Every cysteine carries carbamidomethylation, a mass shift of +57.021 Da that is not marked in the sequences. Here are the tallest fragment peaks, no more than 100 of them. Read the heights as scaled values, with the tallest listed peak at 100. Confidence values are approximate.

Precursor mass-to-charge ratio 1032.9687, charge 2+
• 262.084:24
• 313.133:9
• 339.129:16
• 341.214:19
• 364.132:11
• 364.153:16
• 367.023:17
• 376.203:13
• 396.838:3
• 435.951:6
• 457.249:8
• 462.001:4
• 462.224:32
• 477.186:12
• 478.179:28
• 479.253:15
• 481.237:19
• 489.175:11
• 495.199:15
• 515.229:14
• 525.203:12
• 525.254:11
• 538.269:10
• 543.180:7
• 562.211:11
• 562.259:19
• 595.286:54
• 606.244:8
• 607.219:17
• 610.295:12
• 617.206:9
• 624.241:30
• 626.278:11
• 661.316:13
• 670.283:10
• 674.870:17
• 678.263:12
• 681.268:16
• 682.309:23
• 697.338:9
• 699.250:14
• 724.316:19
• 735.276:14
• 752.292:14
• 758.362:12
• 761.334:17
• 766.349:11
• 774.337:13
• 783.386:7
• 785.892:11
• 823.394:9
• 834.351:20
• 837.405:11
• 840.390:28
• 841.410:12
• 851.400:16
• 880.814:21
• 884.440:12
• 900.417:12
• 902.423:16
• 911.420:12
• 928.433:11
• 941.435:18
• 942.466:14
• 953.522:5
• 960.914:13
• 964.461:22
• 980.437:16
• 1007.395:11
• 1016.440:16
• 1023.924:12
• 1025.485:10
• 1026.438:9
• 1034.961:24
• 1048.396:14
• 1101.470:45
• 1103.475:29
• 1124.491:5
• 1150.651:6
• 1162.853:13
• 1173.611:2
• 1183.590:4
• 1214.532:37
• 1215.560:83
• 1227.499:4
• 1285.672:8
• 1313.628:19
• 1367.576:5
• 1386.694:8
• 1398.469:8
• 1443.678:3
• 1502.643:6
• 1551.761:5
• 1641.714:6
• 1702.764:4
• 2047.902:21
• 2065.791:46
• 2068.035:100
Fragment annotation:
538.269  y4
595.286  y5
682.309  y6
840.390  y8
941.435  y9
1101.470  y10
1214.532  y11
1313.628  y12
1702.764  y15
902.423  y16++
262.084  b2
624.241  b5
752.292  b6
964.461  b8
1124.491  b9
766.349  y7-NH3
606.244  b5-H2O
607.219  b5-NH3
735.276  b6-NH3
834.351  b7-NH3
364.153  FSE internal
Top hit: TCTNFQVLCTGTSGFSER, fairly high, 90%
Chemical formula: C85H133N25O31S2 | Precursor error: +9.1 ppm | Explained intensity: 28% | Backbone bonds with an ion: 11 of 17 | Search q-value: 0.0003 | Organism: Mus musculus | Precursor neutral mass: 2063.923 Da | Order not fixed by the main ion series: T1-C2, N4-F5, G11-T12, F15-R18

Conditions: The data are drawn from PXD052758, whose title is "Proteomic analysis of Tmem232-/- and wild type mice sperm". In terms of species, the sample is from Mus musculus. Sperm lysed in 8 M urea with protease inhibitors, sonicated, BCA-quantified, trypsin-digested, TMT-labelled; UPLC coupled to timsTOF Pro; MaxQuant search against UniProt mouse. The sample: material: sperm from caudal epididymis; time: 8 weeks old; multiplexed genotypes: Tmem232 knockout and wild type. The digest was prepared with trypsin. What were the spectra measured on? timsTOF Pro. The software merged each recognised isotope cluster into one peak at charge 1.